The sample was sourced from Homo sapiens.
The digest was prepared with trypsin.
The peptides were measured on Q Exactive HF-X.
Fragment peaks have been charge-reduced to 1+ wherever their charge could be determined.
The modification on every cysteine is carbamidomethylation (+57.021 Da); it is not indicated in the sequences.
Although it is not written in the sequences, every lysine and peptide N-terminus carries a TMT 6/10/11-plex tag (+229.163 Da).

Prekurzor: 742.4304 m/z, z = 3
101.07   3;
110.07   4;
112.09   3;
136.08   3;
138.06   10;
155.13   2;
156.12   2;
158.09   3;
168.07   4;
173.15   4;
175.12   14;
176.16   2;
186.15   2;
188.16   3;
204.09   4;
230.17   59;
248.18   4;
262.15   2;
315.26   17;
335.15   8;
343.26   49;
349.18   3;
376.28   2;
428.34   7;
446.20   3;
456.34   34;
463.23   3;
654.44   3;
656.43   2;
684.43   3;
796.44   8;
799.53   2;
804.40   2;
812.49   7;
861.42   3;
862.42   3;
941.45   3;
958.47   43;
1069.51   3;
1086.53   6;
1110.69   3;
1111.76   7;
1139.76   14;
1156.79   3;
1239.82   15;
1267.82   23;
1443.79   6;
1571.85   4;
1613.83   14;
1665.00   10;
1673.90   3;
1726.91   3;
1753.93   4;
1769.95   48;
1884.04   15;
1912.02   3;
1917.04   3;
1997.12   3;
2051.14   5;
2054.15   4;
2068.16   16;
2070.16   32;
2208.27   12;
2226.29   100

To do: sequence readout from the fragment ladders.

Since the precursor at m/z 742.4304 has charge 3+, its neutral mass is 2224.269 Da.

The y ions, taken from the C-terminus, build up from water plus a proton (19.018):
y1 175.12: +156.10 = R
y2 262.15: +87.03 = S
y3 349.18: +87.03 = S
y4 463.23: +114.05 = N
y? 804.40: +341.17 = a gap, not read here
y? 861.42: +57.02 = G
y? 958.47: +97.05 = P
y? 1086.53: +128.06 = Q
y? 1443.79: +357.26 = K(+229.16)
y? 1571.85: +128.06 = Q
y? 1769.95: +198.10 = possibly P + T (order not shown)
Delta mass, final y ion to intact peptide (MH+): 455.33 = perhaps L/I + L/I, after taking off the terminal +229.16

b series, read from the N-terminus, beginning at a proton (1.007):
b1 343.26: +342.25 = L/I with the terminal +229.16
b2 456.34: +113.08 = L/I
b4 654.44: +198.10 = possibly P + T (order not shown)
b6 1139.76: +485.32 = possibly K(+229.16) + Q (order not shown)
b7 1267.82: +128.06 = Q

These singly charged ions give only part of the sequence: LL[198.10 Da]QKQPG[341.17 Da]NSSR. Mass does not tell L from I, so L stands for either.

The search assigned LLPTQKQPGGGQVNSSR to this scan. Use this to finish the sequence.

198.10: PT, 198.100 by calculation
341.17: GGQV, 341.170 by calculation
The peptide's calculated mass is 2224.269 Da.

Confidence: 0.99
Ions assigned:
175.12 → y1
262.15 → y2
349.18 → y3
463.23 → y4
804.40 → y8
861.42 → y9
958.47 → y10
1086.53 → y11
1443.79 → y12
1571.85 → y13
1769.95 → y15
343.26 → b1
456.34 → b2
654.44 → b4
1139.76 → b6
1267.82 → b7
158.09 → y1-NH3
446.20 → y4-NH3
941.45 → y10-NH3
1069.51 → y11-NH3
315.26 → a1
428.34 → a2
1111.76 → a6
1239.82 → a7
684.43 → PTQK internal
812.49 → PTQKQ internal
101.07 → immonium Q
112.09 → immonium R-NH3
230.17 → whole tag
862.42 → y9 13C